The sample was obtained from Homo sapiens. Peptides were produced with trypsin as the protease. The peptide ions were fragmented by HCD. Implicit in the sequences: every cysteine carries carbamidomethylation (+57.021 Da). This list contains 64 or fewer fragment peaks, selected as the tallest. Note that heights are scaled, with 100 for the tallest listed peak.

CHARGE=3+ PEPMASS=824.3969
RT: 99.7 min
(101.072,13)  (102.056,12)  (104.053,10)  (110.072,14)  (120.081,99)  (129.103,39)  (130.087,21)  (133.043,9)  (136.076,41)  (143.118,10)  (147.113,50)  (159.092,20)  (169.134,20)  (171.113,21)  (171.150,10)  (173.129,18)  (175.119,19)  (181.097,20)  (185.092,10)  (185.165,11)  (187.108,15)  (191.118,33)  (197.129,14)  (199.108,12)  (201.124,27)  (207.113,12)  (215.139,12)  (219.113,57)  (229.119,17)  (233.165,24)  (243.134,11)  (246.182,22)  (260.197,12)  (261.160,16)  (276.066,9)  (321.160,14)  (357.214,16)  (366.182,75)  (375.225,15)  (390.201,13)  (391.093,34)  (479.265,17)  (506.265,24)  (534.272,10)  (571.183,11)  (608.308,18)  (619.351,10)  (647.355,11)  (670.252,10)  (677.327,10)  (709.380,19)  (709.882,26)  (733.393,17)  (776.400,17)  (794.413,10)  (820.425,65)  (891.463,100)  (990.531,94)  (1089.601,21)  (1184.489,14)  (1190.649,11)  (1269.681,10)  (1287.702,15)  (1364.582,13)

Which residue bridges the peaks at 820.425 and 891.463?
The two peaks differ by 71.038; this matches alanine (A), residue mass 71.037.

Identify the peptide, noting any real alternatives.
AFFIESVCDDPTVVASNIMEVK
Match probability: 99%

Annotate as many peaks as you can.
102.06 is imm E | 104.05 is imm M | 120.08 is imm F | 129.10 is y(1)-18 | 130.09 is y(1)-17 | 133.04 is imm C(cam) | 143.12 is VA-28 internal | 147.11 is y(1) | 171.11 is VA internal | 173.13 is TV-28 internal | 181.10 is PT-18 internal | 187.11 is SV internal | 191.12 is a(2) | 199.11 is PT internal | 201.12 is TV internal | 215.14 is IE-28 internal | 219.11 is b(2) | 229.12 is EV internal | 233.17 is FI-28 internal | 243.13 is IE internal | 246.18 is y(2) | 261.16 is FI internal | 276.07 is CD internal | 357.21 is y(3)-18 | 366.18 is b(3) | 375.23 is y(3) | 390.20 is FIE internal | 391.09 is CDD internal | 479.27 is b(4) | 506.27 is y(4) | 608.31 is b(5) | 619.35 is y(5) | 677.33 is b(6)-18 | 733.39 is y(6) | 776.40 is b(7)-18 | 794.41 is b(7) | 820.43 is y(7) | 891.46 is y(8) | 990.53 is y(9) | 1089.60 is y(10) | 1184.49 is b(10) | 1190.65 is y(11) | 1269.68 is y(12)-18 | 1287.70 is y(12) | 1364.58 is b(12)-18

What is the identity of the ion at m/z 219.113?
m/z 219.113 corresponds to b(2), i.e. the first 2 residues (AF), charge 1+.

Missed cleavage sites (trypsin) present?
No, none.

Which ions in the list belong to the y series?
y1, y2, y3, y4, y5, y6, y7, y8, y9, y10, y11 and y12.